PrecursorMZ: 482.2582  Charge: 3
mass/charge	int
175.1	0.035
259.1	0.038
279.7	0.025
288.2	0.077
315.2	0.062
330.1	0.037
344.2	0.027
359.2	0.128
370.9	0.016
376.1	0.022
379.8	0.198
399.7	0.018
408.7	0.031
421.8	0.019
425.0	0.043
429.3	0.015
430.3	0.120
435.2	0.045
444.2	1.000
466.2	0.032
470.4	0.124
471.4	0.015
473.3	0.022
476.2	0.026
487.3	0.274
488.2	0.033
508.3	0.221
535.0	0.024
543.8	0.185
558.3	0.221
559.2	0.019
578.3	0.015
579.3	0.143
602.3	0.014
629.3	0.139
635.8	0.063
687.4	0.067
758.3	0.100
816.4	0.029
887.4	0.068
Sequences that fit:
- [+229.1629]-AQEAEEAGAALR (confidence 0.99)
PTMs: a TMT 6/10/11-plex tag on the N-terminus; Molecular formula: C57[13C]4H102N17[15N]O22; Precursor error: +0.5 ppm; Explained intensity: 83%; Bonds covered: 8 of 11; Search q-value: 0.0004; Species: Homo sapiens; Measured neutral mass: 1443.753 Da
Assignments: [(175.1, "y1"), (288.2, "y2"), (359.2, "y3"), (430.3, "y4"), (487.3, "y5"), (687.4, "y7"), (344.2, "y7²⁺"), (816.4, "y8"), (408.7, "y8²⁺"), (429.3, "b2"), (629.3, "b4"), (758.3, "b5"), (379.8, "b5²⁺"), (508.3, "b8²⁺"), (543.8, "b9²⁺"), (579.3, "b10²⁺"), (635.8, "b11²⁺"), (444.2, "y9²⁺ or b6²⁺"), (558.3, "b3 or y6"), (476.2, "p-H2O³⁺"), (488.2, "y5 13C")]

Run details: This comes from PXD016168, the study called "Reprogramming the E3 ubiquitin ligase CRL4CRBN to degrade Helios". Sample from Homo sapiens. Proteins were proteolysed with trypsin. Tandem mass spectra were obtained on Orbitrap Fusion Lumos by means of CID fragmentation. Fragments were measured at unit resolution, so match them within 0.5 m/z.